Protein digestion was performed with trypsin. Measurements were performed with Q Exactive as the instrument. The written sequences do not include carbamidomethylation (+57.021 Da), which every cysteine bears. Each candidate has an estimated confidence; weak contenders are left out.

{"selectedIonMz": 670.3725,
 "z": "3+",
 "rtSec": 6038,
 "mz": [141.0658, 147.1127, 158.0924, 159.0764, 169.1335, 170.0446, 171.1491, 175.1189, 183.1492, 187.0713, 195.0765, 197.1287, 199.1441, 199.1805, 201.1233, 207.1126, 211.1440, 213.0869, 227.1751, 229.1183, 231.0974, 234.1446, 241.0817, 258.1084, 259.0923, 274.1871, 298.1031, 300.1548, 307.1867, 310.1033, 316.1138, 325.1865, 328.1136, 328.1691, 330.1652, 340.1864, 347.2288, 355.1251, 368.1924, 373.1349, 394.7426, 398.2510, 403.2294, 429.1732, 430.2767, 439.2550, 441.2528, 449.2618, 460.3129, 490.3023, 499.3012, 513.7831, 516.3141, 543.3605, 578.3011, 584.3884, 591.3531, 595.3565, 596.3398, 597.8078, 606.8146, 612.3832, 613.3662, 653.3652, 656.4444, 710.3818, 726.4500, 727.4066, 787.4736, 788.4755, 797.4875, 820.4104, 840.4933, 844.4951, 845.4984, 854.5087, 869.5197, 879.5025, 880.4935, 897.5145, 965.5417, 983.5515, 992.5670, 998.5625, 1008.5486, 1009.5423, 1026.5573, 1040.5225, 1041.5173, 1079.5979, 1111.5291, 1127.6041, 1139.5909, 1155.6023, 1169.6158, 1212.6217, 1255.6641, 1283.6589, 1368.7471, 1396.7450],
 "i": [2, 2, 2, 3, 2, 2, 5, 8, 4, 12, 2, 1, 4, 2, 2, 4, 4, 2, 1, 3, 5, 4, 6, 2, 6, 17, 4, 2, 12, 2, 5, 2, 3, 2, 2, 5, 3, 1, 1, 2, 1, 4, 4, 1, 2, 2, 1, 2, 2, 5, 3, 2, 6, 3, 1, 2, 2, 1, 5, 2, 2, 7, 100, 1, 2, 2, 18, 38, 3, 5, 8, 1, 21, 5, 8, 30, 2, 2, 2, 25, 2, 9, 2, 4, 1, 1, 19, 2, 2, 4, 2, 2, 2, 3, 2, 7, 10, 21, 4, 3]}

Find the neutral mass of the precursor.
2008.096 Da. Working: subtract the proton mass 1.00728 from the m/z, then multiply by 3.

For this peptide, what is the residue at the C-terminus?
R (arginine).

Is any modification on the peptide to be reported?
No reportable modification.

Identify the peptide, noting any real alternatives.
- RLQTLDLGEEGAIPLEVR	high

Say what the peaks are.
mz,ion
158.0924,y1-NH3
159.0764,int. GE-CO
175.1189,y1
183.1492,int. IP-CO
187.0713,int. GE
201.1233,int. LD-CO
211.1440,int. IP
229.1183,int. LD
258.1084,int. EGA
274.1871,y2
298.1031,int. GEE-H2O
300.1548,int. LGE
307.1867,y5++
316.1138,int. GEE
330.1652,int. TLD
340.1864,int. PLE
373.1349,int. GEEG
398.2510,b3
403.2294,y3
439.2550,int. PLEV
449.2618,b8++
499.3012,b4
513.7831,b9++
516.3141,y4
578.3011,b10++
584.3884,a5
595.3565,b5-NH3
596.3398,y5-NH3
597.8078,b11-H2O++
606.8146,b11++
612.3832,b5
613.3662,y5
710.3818,b6-NH3
726.4500,y6
727.4066,b6
797.4875,y7
840.4933,b7
854.5087,y8
869.5197,a8
879.5025,b8-H2O
880.4935,b8-NH3
897.5145,b8
965.5417,y9-H2O
983.5515,y9
998.5625,a9
1008.5486,b9-H2O
1026.5573,b9
1127.6041,a10
1155.6023,b10
1169.6158,y11
1212.6217,b11
1255.6641,a12
1283.6589,b12
1368.7471,a13
1396.7450,b13
Probably co-isolated: EESFGPVMIISK/2 at m/z 668.84, with y1 147.1127, y2 234.1446, b2 259.0923, y3 347.2288, y4 460.3129, y5 591.3531, y7 787.4736, y8 844.4951